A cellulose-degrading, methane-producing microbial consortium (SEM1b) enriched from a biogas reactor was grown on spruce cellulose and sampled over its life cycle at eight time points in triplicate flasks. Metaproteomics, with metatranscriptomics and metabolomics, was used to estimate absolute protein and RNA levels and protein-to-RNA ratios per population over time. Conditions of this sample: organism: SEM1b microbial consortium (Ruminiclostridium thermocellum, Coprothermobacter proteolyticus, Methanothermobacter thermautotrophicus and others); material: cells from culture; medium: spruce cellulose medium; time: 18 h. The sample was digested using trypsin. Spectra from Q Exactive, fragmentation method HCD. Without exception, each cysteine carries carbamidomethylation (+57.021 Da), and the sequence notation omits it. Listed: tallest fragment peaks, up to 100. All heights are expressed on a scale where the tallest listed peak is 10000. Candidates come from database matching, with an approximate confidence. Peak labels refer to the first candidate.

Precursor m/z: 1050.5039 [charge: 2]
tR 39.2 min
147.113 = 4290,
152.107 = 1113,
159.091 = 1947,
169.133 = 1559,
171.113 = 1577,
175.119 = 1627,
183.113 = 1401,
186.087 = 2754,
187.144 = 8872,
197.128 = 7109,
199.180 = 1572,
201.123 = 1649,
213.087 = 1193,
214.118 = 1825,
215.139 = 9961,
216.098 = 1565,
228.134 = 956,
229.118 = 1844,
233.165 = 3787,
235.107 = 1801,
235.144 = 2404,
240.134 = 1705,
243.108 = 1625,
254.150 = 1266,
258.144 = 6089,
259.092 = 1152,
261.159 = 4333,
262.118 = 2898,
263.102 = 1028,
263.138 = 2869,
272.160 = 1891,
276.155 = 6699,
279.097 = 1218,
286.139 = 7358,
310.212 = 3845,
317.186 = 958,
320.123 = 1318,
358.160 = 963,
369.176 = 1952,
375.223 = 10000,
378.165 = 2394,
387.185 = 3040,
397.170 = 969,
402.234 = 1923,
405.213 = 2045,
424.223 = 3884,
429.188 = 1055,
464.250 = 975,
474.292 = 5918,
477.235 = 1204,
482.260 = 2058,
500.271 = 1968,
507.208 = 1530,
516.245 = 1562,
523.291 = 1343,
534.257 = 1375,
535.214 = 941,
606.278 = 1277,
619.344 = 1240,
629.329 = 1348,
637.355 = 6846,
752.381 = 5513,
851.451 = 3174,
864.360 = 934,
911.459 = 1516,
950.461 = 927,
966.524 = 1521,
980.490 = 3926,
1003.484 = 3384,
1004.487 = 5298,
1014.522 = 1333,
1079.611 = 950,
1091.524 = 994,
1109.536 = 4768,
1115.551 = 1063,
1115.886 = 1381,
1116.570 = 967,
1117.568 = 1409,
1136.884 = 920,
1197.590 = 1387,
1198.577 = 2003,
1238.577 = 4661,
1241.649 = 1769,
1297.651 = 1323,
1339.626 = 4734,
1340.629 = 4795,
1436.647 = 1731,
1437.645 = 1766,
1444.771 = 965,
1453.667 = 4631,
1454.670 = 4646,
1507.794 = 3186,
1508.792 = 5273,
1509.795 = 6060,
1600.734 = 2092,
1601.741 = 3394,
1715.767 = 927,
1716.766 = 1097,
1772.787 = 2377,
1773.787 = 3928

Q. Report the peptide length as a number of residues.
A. A total of 18 residues.

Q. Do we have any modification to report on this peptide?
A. No reportable modification.

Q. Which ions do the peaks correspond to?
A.
- 147.113: y1 +K
- 276.155: y2 +E
- 375.223: y3 +V
- 474.292: y4 +V
- 637.355: y5 +Y
- 752.381: y6 +D
- 851.451: y7 +V
- 980.490: y8 +E
- 1109.536: y9 +E
- 1238.577: y10 +E
- 1339.626: y11 +T
- 1453.667: y12 +N
- 1600.734: y13 +F
- 201.123: b2 +LS
- 500.271: b5 +LGE
- 258.144: y2-H2O
- 619.344: y5-H2O
- 1091.524: y9-H2O
- 1436.647: y12-NH3
- 183.113: b2-H2O
- 482.260: b5-H2O
- 629.329: b6-H2O
- 358.160: int(EEV)
- 378.165: int(VDY)
- 387.185: int(SLGE)
- 477.235: int(VDYV)
- 507.208: int(EVDY)
- 1340.629: y11 M+1
- 1437.645: y12-NH3 M+1
- 1454.670: y12 M+1
- 1601.741: y13 M+1

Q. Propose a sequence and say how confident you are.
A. LSLGEFNTEEEVDYVVEK
Reliability: 99%

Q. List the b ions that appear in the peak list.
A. b2 and b5.

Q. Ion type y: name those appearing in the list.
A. y1, y2, y3, y4, y5, y6, y7, y8, y9, y10, y11, y12 and y13.

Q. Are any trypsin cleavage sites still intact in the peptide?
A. None were missed.

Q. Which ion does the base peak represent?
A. The ion observed at m/z 375.223 is y3. It represents the last 3 residues (VEK), charge 1+.